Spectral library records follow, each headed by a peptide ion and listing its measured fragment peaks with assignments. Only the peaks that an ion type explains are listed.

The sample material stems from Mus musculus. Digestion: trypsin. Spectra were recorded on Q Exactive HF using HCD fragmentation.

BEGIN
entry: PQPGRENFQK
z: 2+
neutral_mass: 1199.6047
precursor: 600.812
120.081 ... 6 imm(F),
129.103 ... 30 y1-H2O,
130.087 ... 8 y1-NH3,
147.113 ... 8 y1,
198.124 ... 22 a2,
209.092 ... 1 b2-NH3,
226.119 ... 39 b2,
257.161 ... 4 y2-H2O,
258.145 ... 8 y2-NH3,
275.172 ... 2 y2,
276.135 ... 1 FQ internal,
311.183 ... 3 PGR internal,
422.241 ... 2 y3,
440.226 ... 3 PGRE internal,
488.255 ... 5 y8++,
519.243 ... 1 b9-NH3++,
536.282 ... 2 y4,
543.279 ... 6 y9-H2O++,
543.774 ... 3 y9-NH3++,
554.269 ... 3 PGREN internal,
665.333 ... 1 b6,
701.338 ... 5 PGRENF internal,
779.380 ... 2 b7,
861.425 ... 1 y7-NH3,
878.450 ... 4 y7,
898.454 ... 7 a8,
926.450 ... 3 b8,
957.497 ... 5 y8-H2O,
958.477 ... 19 y8-NH3,
975.502 ... 100 y8,
1026.511 ... 3 a9,
1054.508 ... 2 b9,
1085.553 ... 1 y9-H2O,
1086.538 ... 4 y9-NH3,
1103.561 ... 3 y9
END
Assignment confidence: confident

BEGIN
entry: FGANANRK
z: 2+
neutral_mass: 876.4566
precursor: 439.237
120.081 ... 100 imm(F),
129.103 ... 78 y1-H2O,
130.087 ... 20 y1-NH3,
147.113 ... 19 y1,
177.103 ... 11 a2,
205.097 ... 25 b2,
243.109 ... 4 GAN internal,
276.134 ... 8 b3,
303.215 ... 4 y2,
337.189 ... 3 y6++,
417.257 ... 5 y3,
456.233 ... 8 NANR internal,
488.295 ... 16 y4,
585.310 ... 8 y5-NH3,
602.338 ... 15 y5,
673.372 ... 9 y6,
713.370 ... 7 y7-NH3,
730.397 ... 26 y7
END
Assignment confidence: confident

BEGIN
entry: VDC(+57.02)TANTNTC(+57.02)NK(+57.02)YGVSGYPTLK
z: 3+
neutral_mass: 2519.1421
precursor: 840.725
129.103 ... 31 y1-H2O,
130.087 ... 11 y1-NH3,
133.043 ... 42 imm(C(cam)),
136.076 ... 21 imm(Y),
147.113 ... 18 y1,
187.108 ... 23 a2,
215.103 ... 28 b2,
242.186 ... 5 y2-H2O,
260.197 ... 19 y2,
294.182 ... 11 PTL-H2O internal,
312.191 ... 9 PTL internal,
347.139 ... 6 a3,
359.102 ... 14 DC(+57.02)T-H2O internal,
361.245 ... 9 y3,
375.134 ... 20 b3,
377.113 ... 7 DC(+57.02)T internal,
419.192 ... 5 GYPT internal,
440.288 ... 17 y4-H2O,
448.151 ... 9 DC(+57.02)TA internal,
458.298 ... 100 y4,
621.361 ... 8 y5,
678.385 ... 16 y6,
765.415 ... 39 y7,
921.507 ... 45 y9,
1084.568 ... 29 y10,
1269.688 ... 5 y11,
1270.695 ... 5 y11 isotope,
1383.726 ... 7 y12
END
Assignment confidence: fairly confident